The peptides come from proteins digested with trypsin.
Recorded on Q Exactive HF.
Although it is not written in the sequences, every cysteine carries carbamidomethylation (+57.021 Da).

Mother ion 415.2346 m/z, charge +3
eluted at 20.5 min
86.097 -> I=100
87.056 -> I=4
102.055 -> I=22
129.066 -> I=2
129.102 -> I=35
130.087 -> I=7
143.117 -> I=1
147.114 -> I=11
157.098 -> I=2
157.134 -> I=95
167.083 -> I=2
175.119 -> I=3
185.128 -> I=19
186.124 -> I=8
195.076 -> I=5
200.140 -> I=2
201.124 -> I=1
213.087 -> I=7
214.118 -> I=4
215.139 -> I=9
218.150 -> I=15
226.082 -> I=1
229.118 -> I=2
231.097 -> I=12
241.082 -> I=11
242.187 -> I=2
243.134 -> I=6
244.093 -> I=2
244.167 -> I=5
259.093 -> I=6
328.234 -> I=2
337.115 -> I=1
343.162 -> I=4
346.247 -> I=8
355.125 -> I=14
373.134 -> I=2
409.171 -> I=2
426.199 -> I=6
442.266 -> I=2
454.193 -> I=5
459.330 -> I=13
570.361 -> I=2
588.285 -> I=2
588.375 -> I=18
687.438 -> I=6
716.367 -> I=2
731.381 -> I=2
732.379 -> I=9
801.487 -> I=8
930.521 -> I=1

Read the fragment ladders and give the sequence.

Neutral mass 1242.682 Da (precursor m/z 415.2346, 3+).

The y series is read from the C-terminus and starts from water plus a proton (19.018):
y1 147.114: +128.096 = K
y2 218.150: +71.036 = A
y3 346.247: +128.097 = K
y4 459.330: +113.083 = L/I
y5 588.375: +129.045 = E
y6 687.438: +99.063 = V
y7 801.487: +114.049 = N
y8 930.521: +129.034 = E
From the last y ion to the whole peptide (MH+): 313.17 = an unresolved gap

Combined: [313.17 Da]ENVELKAK. These steps give only the mass of each gap. Mass does not tell L from I, so L stands for either.

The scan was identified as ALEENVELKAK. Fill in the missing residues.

313.17 Da is ALE, whose residues add up to 313.164.
Its calculated mass is 1242.682 Da, and the precursor gives 1242.682.

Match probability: 99%
Assigned peaks: imm L/I 86.097, a2 157.134, y1-H2O 129.102, imm E 102.055, b2 185.128, y5 588.375, y2 218.150, int(EEN-H2O) 355.125, y4 459.330, int(EE-CO) 231.097, int(EE-H2O) 241.082, y1 147.114, int(LE-CO) 215.139, int(NV-CO) 186.124, y7 801.487, y3 346.247, y1-NH3 130.087, y6 687.438, int(LE) 243.134, int(EE) 259.093, imm N 87.056, int(NV) 214.118, int(ENV) 343.162, y5-H2O 570.361, int(LK) 242.187, int(EN) 244.093, int(EEN) 373.134, y3-H2O 328.234, int(ELKA) 442.266, y2-H2O 200.140, int(VE) 229.118, int(EN-H2O) 226.082, y8 930.521, y2-NH3 201.124